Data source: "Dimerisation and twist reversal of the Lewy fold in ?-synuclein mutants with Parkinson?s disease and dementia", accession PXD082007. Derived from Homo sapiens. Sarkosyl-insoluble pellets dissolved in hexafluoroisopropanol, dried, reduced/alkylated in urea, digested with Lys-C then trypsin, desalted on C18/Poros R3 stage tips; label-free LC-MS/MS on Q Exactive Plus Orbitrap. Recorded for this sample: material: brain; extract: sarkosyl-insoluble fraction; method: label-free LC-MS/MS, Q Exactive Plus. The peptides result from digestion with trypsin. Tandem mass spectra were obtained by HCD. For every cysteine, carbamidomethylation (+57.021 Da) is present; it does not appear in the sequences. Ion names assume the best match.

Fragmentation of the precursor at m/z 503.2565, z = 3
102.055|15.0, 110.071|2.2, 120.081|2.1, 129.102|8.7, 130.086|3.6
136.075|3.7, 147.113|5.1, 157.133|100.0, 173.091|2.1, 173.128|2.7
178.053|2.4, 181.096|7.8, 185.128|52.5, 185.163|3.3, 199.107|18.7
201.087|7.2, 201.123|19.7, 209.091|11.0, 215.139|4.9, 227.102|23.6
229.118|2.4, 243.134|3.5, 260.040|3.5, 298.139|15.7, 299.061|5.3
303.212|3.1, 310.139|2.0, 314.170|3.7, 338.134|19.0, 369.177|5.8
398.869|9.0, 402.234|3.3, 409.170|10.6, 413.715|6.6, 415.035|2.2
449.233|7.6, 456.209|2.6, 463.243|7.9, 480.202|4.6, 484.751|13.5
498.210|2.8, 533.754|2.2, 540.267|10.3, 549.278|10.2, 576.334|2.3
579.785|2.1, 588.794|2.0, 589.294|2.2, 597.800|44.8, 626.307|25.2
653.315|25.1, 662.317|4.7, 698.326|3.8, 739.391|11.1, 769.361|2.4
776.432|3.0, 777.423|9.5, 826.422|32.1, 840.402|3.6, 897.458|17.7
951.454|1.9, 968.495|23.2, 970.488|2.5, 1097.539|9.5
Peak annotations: {"157.133": "a(2)", "185.128": "b(2)", "597.800": "y(10)(2+)", "826.422": "y(6)", "626.307": "y(4)", "653.315": "y(11)-18(2+)", "227.102": "int EP", "968.495": "y(8)", "201.123": "int SI", "199.107": "int EP-28", "897.458": "y(7)", "298.139": "int PEA", "102.055": "immonium E", "484.751": "y(8)(2+)", "739.391": "y(5)", "209.091": "int EP-18", "540.267": "b(5)", "549.278": "y(9)(2+)", "1097.539": "y(9)", "398.869": "y(10)(3+)", "129.102": "y(1)-18", "463.243": "y(3)", "449.233": "y(7)(2+)", "201.087": "int EA", "413.715": "y(6)(2+)", "369.177": "int PEAA", "147.113": "y(1)", "215.139": "int LE-28", "662.317": "y(11)(2+)", "480.202": "int YCR", "136.075": "immonium Y", "314.170": "b(3)", "130.086": "y(1)-17", "243.134": "int LE", "303.212": "y(2)", "173.128": "int SI-28", "456.209": "int PEAAS", "589.294": "y(10)-18(2+) isotope", "173.091": "int EA-28", "588.794": "y(10)-18(2+)"}
Candidates:
#1 ALEPEAASIYCRK [0.99]
Elemental formula: C65H106N18O21S | Matched intensity: 85% | Bond coverage: 11 of 12